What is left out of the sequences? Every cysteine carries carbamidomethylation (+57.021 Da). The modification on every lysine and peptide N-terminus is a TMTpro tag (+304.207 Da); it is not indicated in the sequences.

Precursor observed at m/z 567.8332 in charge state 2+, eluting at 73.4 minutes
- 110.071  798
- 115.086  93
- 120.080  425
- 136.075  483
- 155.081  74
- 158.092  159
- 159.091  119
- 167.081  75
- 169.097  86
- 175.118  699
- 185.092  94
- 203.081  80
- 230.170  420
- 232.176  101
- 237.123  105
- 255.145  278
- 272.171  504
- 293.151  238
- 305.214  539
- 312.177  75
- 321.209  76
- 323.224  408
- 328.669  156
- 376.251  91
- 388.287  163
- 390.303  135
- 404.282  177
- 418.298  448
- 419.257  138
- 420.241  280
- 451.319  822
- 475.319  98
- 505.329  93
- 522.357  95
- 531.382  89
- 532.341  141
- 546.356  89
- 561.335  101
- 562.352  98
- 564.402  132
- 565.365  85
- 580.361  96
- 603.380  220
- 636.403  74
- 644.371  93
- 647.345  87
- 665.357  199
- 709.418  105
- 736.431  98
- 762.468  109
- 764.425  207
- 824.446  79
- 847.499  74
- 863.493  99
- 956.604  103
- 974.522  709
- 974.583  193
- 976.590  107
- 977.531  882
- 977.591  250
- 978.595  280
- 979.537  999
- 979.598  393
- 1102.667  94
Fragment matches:
y1	175.118
y2	272.171
y6	644.371
b3	665.357
b4	764.425
b5	863.493
y1-NH3	158.092
y2-NH3	255.145
b3-H2O	647.345
a4	736.431
W immonium	159.091
whole tag	305.214
Peptide matches:
1) WSSVVPR (highly likely, 95%)
Mods: only the fixed ones; Calculated monoisotopic mass: 1133.6518 Da; Precursor mass error: +0.1 ppm; Order not fixed by the main ion series: none

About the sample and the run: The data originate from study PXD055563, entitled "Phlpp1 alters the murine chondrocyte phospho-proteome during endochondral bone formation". Sample: Mus musculus. Conditions of this sample: material: chondrocytes; extract: total protein (unenriched); fraction: 12. Proteolysis: trypsin. Tandem mass spectra were obtained on Orbitrap Fusion Lumos.